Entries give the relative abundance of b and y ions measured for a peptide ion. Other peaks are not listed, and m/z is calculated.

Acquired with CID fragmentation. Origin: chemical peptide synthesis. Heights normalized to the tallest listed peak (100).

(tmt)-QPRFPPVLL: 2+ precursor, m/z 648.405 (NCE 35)
245.186 5 [y2]
344.254 1 [y3]
358.229 25 [b1]
379.729 3 [b4^2]
421.268 2 [y7^2]
428.256 5 [b5^2]
441.307 3 [y4]
455.282 2 [b2]
469.795 2 [y8^2]
476.782 41 [b6^2]
526.316 86 [b7^2]
538.360 25 [y5]
582.858 100 [b8^2]
611.383 11 [b3]
685.428 2 [y6]
758.451 9 [b4]
841.529 1 [y7]
855.504 1 [b5]
938.582 52 [y8]
952.557 5 [b6]
1051.625 19 [b7]
1164.709 2 [b8]

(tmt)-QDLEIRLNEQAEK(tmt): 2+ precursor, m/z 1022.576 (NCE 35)
358.229 2 [b1]
376.276 19 [y1]
473.256 25 [b2]
474.253 5 [y6^2]
505.318 8 [y2]
576.355 7 [y3]
586.340 7 [b3]
608.846 4 [y8^2]
665.388 34 [y9^2]
670.872 1 [b9^2]
704.414 14 [y4]
715.382 26 [b4]
734.901 4 [b10^2]
770.420 2 [b11^2]
786.451 100 [y11^2]
828.466 5 [b5]
833.457 3 [y5]
834.941 14 [b12^2]
843.965 22 [y12^2]
947.500 8 [y6]
984.568 14 [b6]
1060.584 10 [y7]
1097.652 2 [b7]
1211.695 6 [b8]
1216.685 5 [y8]
1329.769 25 [y9]
1340.737 18 [b9]
1458.811 3 [y10]
1468.796 6 [b10]
1539.833 4 [b11]
1571.895 11 [y11]
1668.875 14 [b12]
1686.922 7 [y12]

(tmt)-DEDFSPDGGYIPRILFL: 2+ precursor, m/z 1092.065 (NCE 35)
345.197 6 [b1]
474.240 7 [b2]
589.267 46 [b3]
736.335 11 [b4]
758.492 20 [y6]
823.367 18 [b5]
839.899 9 [b13^2]
871.576 5 [y7]
896.441 5 [b14^2]
920.420 1 [b6]
952.983 16 [b15^2]
1026.517 19 [b16^2]
1034.640 7 [y8]
1035.447 96 [b7]
1092.468 1 [b8]
1148.683 100 [y10]
1149.490 51 [b9]
1263.710 2 [y11]
1312.553 12 [b10]
1360.762 21 [y12]
1425.637 16 [b11]
1447.794 10 [y13]
1594.863 27 [y14]
1709.890 4 [y15]
1838.932 4 [y16]

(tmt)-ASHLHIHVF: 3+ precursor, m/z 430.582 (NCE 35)
166.086 13 [y1]
263.153 7 [b3^2]
265.155 10 [y2]
301.207 10 [b1]
319.695 5 [b4^2]
326.682 8 [y5^2]
383.224 12 [y6^2]
388.239 16 [b2]
402.214 70 [y3]
444.766 14 [b6^2]
495.269 1 [y8^2]
513.296 100 [b7^2]
515.298 7 [y4]
525.298 13 [b3]
562.830 41 [b8^2]
638.382 6 [b4]
652.357 6 [y5]
765.441 1 [y6]
775.441 2 [b5]
888.525 4 [b6]

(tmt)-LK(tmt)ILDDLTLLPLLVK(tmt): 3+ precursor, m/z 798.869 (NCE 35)
343.254 1 [b1]
350.760 1 [b2^2]
376.276 31 [y1]
399.786 10 [y5^2]
407.302 2 [b3^2]
456.328 3 [y6^2]
463.844 4 [b4^2]
475.344 32 [y2]
521.357 22 [b5^2]
578.871 44 [b6^2]
588.428 30 [y3]
635.413 16 [b7^2]
677.450 13 [y10^2]
685.937 43 [b8^2]
700.512 2 [b2]
701.512 8 [y4]
742.479 100 [b9^2]
847.547 5 [b11^2]
904.089 10 [b12^2]
911.649 14 [y6]
960.631 7 [b13^2]
1010.165 3 [b14^2]
1024.733 6 [y7]
1026.676 1 [y14^2]
1125.781 3 [y8]
1238.865 8 [y9]
1269.818 1 [b7]
1353.892 4 [y10]
1370.866 1 [b8]
1483.950 3 [b9]
1597.034 10 [b10]

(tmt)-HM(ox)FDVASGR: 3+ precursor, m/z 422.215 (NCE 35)
175.119 2 [y1]
184.118 2 [b1^2]
232.140 3 [y2]
245.143 2 [y5^2]
257.636 22 [b2^2]
319.172 23 [y3]
331.170 19 [b3^2]
367.229 28 [b1]
376.190 12 [y7^2]
388.684 100 [b4^2]
390.210 71 [y4]
438.218 22 [b5^2]
449.708 16 [y8^2]
473.736 10 [b6^2]
489.278 51 [y5]
514.265 10 [b2]
517.252 2 [b7^2]
604.305 28 [y6]
661.333 2 [b3]
751.373 6 [y7]
776.360 6 [b4]

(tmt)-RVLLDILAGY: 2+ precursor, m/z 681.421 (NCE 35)
239.103 4 [y2]
310.140 3 [y3]
386.271 2 [b1]
413.771 92 [b5^2]
423.224 2 [y4]
470.313 30 [b6^2]
526.855 73 [b7^2]
536.308 5 [y5]
562.374 100 [b8^2]
590.884 71 [b9^2]
598.424 4 [b3]
651.335 4 [y6]
711.508 5 [b4]
826.535 22 [b5]
939.619 15 [b6]
1052.703 17 [b7]
1123.740 8 [b8]
1180.761 4 [b9]

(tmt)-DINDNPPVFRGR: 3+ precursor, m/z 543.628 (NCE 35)
232.140 1 [y2]
345.197 3 [b1]
366.219 4 [y6^2]
414.746 23 [y7^2]
458.281 3 [b2]
471.767 100 [y8^2]
529.281 4 [y9^2]
535.310 4 [y4]
572.324 3 [b3]
634.378 1 [y5]
642.844 9 [y11^2]
687.351 51 [b4]
727.883 5 [b11^2]
731.431 5 [y6]
801.394 16 [b5]
828.484 1 [y7]

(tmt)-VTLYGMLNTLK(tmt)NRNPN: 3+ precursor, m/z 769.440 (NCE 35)
230.114 30 [y2]
329.239 26 [b1]
344.156 11 [y3]
430.286 22 [b2]
500.258 7 [y4]
542.825 11 [y7^2]
543.370 33 [b3]
593.349 7 [y8^2]
614.300 19 [y5]
650.370 37 [y9^2]
706.434 44 [b4]
800.943 26 [y12^2]
847.010 59 [b11^2]
882.475 41 [y13^2]
894.496 74 [b6]
904.031 37 [b12^2]
939.017 26 [y14^2]
971.558 19 [y6]
982.082 100 [b13^2]
989.541 82 [y15^2]
1007.580 26 [b7]
1039.103 48 [b14^2]
1084.642 7 [y7]
1121.623 11 [b8]
1185.690 4 [y8]
1222.670 7 [b9]
1299.733 7 [y9]

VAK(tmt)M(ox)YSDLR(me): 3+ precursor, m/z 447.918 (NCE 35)
171.113 10 [b2]
189.135 11 [y1]
264.689 12 [b3^2]
302.219 75 [y2]
334.174 4 [y5^2]
338.207 24 [b4^2]
407.692 25 [y6^2]
417.246 41 [y3]
419.738 37 [b5^2]
463.254 3 [b6^2]
504.278 57 [y4]
520.768 65 [b7^2]
528.371 33 [b3]
577.310 14 [b8^2]
586.321 100 [y7^2]
621.839 14 [y8^2]
667.341 36 [y5]
675.406 1 [b4]
814.376 5 [y6]

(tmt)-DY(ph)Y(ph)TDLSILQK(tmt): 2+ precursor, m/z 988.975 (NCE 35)
345.197 8 [b1]
376.276 49 [y1]
504.334 23 [y2]
588.227 6 [b2]
617.418 46 [y3]
730.502 21 [y4]
816.880 4 [y10^2]
817.534 39 [y5]
831.256 8 [b3]
930.619 100 [y6]
932.304 13 [b4]
1045.646 9 [y7]
1047.331 63 [b5]
1146.693 5 [y8]
1160.415 34 [b6]
1247.447 3 [b7]
1360.531 4 [b8]
1389.723 3 [y9]
1473.615 21 [b9]
1601.674 18 [b10]
1632.752 5 [y10]